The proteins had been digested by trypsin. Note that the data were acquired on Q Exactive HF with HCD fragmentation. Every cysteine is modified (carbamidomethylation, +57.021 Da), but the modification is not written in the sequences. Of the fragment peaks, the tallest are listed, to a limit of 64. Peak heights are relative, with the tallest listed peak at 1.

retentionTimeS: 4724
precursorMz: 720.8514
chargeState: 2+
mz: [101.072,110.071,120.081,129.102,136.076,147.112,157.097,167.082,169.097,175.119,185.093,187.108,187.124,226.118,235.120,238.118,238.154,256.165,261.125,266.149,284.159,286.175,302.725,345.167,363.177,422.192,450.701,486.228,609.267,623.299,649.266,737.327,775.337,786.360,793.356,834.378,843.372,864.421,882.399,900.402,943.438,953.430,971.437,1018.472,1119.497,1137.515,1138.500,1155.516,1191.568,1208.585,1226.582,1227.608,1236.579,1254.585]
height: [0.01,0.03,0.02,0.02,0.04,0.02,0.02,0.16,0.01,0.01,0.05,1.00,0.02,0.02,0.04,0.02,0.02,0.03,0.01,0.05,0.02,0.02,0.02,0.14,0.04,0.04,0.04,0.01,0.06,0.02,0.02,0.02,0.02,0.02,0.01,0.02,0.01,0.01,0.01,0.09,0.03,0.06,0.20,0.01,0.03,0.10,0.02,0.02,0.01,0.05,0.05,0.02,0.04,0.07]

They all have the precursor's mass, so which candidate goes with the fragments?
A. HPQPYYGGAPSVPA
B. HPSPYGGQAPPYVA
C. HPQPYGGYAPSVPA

The answer is HPQPYYGGAPSVPA, option A. Series b and y, matched ions: 14 for A, 1 for B and 12 for C.

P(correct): 99%
Annotated peaks:
- y2 +PA, 187.108
- y3 +V, 286.175
- b2 +HP, 235.120
- b3 +Q, 363.177
- b5 +PY, 623.299
- b6 +Y, 786.360
- b7 +G, 843.372
- b7^2, 422.192
- b8 +G, 900.402
- b8^2, 450.701
- b9 +A, 971.437
- b9^2, 486.228
- b11 +PS, 1155.516
- b12 +V, 1254.585
- y2-18, 169.097
- b3-18, 345.167
- b8-18, 882.399
- b9-18, 953.430
- b11-18, 1137.515
- b11-17, 1138.500
- b12-18, 1236.579
- a9, 943.438
- int. PS-28, 157.097
- int. PS-18, 167.082
- int. PS, 185.093
- int. PQ, 226.118
- int. PY, 261.125
- int. PSV-18, 266.149
- int. PSV, 284.159
- int. PYYGGA, 609.267
- imm Q, 101.072
- imm H, 110.071
- imm Y, 136.076